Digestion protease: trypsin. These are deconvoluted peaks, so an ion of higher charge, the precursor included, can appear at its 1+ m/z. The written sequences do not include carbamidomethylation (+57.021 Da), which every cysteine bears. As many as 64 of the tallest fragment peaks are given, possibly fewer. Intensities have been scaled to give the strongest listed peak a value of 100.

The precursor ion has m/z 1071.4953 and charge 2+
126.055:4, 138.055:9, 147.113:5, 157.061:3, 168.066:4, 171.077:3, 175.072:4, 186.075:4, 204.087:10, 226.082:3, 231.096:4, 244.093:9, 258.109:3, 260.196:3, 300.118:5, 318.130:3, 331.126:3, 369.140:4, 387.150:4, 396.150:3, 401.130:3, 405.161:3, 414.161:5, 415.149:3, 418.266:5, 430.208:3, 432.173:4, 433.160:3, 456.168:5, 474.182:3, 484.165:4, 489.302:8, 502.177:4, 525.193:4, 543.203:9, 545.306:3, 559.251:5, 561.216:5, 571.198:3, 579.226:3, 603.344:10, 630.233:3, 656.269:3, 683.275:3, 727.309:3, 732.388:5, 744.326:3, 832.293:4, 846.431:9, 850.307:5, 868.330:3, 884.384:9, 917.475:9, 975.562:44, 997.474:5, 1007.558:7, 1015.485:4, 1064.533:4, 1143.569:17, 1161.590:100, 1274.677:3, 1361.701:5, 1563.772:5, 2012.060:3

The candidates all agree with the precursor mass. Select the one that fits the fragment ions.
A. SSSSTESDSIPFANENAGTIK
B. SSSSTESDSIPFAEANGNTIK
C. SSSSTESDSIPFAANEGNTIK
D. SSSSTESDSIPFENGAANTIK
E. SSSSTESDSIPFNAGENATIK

Candidate A. Matched b and y fragment ions: 16 for A, 12 for B, 12 for C, 11 for D and 12 for E.

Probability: 99%
Identified fragments:
147.11 → y1
157.06 → b2-H2O
175.07 → b2
231.10 → int(TE)
244.09 → b3-H2O
260.20 → y2
300.12 → int(STE-H2O)
318.13 → int(STE)
331.13 → b4-H2O
405.16 → int(SSTE)
418.27 → y4
430.21 → int(PFAN)
432.17 → b5-H2O
433.16 → int(TESD)
489.30 → y5
559.25 → int(PFANE)
561.22 → b6-H2O
579.23 → b6
603.34 → y6
732.39 → y7
846.43 → y8
850.31 → b9-H2O
868.33 → b9
917.48 → y9
1064.53 → y10
1143.57 → y11-H2O
1161.59 → y11
1274.68 → y12
1361.70 → y13
1563.77 → y15